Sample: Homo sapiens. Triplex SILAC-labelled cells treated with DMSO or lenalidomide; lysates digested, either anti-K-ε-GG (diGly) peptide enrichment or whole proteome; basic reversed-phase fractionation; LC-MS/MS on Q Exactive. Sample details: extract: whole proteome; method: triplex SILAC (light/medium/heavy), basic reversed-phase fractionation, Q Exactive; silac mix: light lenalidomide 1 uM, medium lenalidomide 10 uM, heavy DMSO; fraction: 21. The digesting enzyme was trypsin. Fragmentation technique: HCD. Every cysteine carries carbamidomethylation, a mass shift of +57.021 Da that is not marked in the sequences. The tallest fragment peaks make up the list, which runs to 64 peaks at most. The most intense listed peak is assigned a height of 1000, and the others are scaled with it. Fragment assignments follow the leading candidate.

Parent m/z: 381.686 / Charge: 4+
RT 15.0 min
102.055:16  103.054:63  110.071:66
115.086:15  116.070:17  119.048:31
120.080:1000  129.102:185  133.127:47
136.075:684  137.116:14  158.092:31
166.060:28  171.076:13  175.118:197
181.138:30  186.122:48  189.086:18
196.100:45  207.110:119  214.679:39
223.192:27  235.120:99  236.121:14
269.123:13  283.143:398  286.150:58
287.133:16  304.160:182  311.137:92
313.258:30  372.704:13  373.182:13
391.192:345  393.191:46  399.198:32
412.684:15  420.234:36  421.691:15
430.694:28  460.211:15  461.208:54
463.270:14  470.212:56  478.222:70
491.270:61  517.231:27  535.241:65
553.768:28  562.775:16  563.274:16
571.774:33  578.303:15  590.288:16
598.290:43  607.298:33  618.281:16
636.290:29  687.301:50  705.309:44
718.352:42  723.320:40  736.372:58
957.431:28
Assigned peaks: y1+ 175.118, y2+ 304.160, y3+ 391.192, y3++ 196.100, y4+ 478.222, y5+ 535.241, y6+ 636.290, y7+ 723.320, y8++ 430.694, y9+ 957.431, y11++ 571.774, y12++ 607.298, b2+ 311.137, y1-NH3+ 158.092, y2-H2O+ 286.150, y2-NH3+ 287.133, y3-H2O+ 373.182, y4-H2O+ 460.211, y5-H2O+ 517.231, y6-H2O+ 618.281, y7-H2O+ 705.309, y8-H2O++ 421.691, y9-H2O++ 470.212, y11-H2O++ 562.775, y12-H2O++ 598.290, a2+ 283.143, ST-H2O internal 171.076, GK internal 186.122, ST internal 189.086, GKPH internal 420.234, imm(E) 102.055, imm(H) 110.071, imm(F) 120.080, imm(Y) 136.075, y11-H2O++ M+1 563.274
Candidates, best first:
  FYAGKPHSTGSSER - 0.99
PTMs: none
Chemical formula: C66H98N20O22
Protein match: PH domain leucine-rich repeat-containing protein phosphatase 1 (PHLPP1, O60346)
Residues: 523-536
Species: Homo sapiens
Measured neutral mass: 1522.715 Da
Stretches of unproven order: F1-Y2, G4-K5